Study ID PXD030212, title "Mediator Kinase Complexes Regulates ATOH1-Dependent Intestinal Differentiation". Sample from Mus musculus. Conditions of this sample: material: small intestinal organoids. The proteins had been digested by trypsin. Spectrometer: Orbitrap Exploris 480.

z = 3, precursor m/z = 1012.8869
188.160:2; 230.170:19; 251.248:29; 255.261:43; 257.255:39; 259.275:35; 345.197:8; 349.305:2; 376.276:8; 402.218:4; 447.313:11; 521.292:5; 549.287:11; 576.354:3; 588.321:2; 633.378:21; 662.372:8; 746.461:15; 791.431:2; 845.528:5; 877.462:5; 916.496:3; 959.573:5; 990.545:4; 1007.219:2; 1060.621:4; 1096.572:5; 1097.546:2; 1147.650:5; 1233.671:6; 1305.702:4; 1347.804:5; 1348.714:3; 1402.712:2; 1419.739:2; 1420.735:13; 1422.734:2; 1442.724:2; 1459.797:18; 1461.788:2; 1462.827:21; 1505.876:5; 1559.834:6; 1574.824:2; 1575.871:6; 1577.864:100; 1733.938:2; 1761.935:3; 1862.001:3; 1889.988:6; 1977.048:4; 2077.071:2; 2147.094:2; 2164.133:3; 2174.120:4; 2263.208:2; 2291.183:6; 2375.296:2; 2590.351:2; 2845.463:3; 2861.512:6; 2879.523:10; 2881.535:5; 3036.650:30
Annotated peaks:
230.17  tag ion
345.20  b1
376.28  y1
402.22  b2
447.31  y2
521.29  a3
549.29  b3
576.35  y3
588.32  int(K[+229.1629]DD)
633.38  y4
662.37  b4
746.46  y5
845.53  y6
877.46  b6
959.57  y7
990.55  b7
1007.22  parent-17^3
1060.62  y8
1096.57  b16^2
1147.65  y9
1347.80  b8
1459.80  y12
1462.83  b9
1574.82  y13
1577.86  b10
1733.94  a12
1761.94  b12
1862.00  a13
1889.99  b13
1977.05  b14
2174.12  b16-18
2263.21  a17
2291.18  b17
2375.30  y18
2590.35  b20
3036.65  parent
Peptide: [+229.1629]-N[+0.9840]GFIQSLK[+229.1629]DDPSQSTNVLGEAK[+229.1629], 0.99
Molecular formula: C124[13C]12H221N30[15N]3O44
Share of listed intensity explained: 60%
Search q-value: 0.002
Protein match: Immunoglobulin G-binding protein A (spa, P38507)
Protein positions: 123-144
Observed mass: 3035.639 Da
Residues whose order the peaks leave open: Q5-S6, P11-S12